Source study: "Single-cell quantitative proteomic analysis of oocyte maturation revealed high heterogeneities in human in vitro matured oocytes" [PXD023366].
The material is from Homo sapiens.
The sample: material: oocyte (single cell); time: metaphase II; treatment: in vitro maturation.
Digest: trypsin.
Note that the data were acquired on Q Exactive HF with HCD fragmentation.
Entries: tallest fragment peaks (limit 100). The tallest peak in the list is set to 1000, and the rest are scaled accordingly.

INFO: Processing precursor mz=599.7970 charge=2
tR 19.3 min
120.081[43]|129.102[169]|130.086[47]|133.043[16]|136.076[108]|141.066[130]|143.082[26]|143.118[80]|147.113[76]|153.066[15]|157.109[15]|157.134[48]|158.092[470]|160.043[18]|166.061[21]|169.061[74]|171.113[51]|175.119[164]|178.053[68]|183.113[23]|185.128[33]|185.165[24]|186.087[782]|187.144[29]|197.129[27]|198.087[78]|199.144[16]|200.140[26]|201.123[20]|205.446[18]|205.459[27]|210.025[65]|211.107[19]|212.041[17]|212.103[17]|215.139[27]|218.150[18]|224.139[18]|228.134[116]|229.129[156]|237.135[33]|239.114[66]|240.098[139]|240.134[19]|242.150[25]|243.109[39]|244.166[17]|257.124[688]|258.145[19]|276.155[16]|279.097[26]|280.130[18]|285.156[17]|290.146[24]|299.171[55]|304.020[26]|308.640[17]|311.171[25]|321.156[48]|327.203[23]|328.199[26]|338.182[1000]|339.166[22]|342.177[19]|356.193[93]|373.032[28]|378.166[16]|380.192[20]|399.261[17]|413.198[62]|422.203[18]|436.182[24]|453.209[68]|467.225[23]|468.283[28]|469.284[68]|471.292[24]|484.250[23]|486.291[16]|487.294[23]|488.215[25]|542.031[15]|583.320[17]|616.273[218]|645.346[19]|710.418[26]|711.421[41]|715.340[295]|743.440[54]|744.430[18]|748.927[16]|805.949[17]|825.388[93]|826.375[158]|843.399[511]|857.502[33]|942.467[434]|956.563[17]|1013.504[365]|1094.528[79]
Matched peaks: 136.076 Imm-Y; 143.082 int AA; 143.118 int AV-CO; 157.109 y1-H2O; 158.092 a2; 169.061 b2-NH3; 171.113 int AV; 175.119 y1; 186.087 b2; 200.140 int VQ-CO; 228.134 int VQ; 229.129 a3; 239.114 b3-H2O; 240.098 b3-NH3; 242.150 int AAV; 257.124 b3; 279.097 int YD; 299.171 int AVQ; 321.156 y2-NH3; 327.203 int VQV; 328.199 a4; 338.182 y2; 339.166 b4-NH3; 356.193 b4; 378.166 int VYD; 413.198 y6-H2O(2+); 422.203 y6(2+); 436.182 y3-NH3; 453.209 y3; 467.225 b5-NH3; 484.250 b5; 583.320 b6; 616.273 y4; 715.340 y5; 825.388 y6-H2O; 826.375 y6-NH3; 843.399 y6; 942.467 y7; 1013.504 y8
Hits:
#1 NAAVQVYDYR (prob. 0.99)
Modified residues: none | Chemical formula: C53H79N15O17 | Calculated monoisotopic mass: 1197.5778 Da | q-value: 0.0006 | Source protein: Major vault protein (MVP, Q14764) | Residues: 465-474 | Taxon: Homo sapiens | Observed mass: 1197.579 Da | Cleavage: one end was not made by the enzyme | Order taken from the database: N1-A2